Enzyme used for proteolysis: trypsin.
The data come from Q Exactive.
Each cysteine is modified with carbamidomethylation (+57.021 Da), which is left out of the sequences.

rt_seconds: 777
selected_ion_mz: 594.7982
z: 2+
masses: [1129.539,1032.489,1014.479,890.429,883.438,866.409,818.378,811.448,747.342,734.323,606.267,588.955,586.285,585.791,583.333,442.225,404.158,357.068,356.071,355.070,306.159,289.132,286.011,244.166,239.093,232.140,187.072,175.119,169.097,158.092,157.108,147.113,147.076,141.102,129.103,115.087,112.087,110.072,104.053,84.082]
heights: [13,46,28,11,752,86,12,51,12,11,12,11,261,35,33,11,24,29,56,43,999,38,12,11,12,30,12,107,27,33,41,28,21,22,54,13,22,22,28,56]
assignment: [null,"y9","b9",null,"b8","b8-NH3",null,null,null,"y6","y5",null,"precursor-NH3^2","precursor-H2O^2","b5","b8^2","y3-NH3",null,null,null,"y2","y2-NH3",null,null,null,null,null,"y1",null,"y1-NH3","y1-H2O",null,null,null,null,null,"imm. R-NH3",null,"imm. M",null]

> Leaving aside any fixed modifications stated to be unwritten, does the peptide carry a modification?
No, none to report.

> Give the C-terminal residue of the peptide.
That is arginine (R).

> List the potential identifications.
RGQIQGQDMR, 99%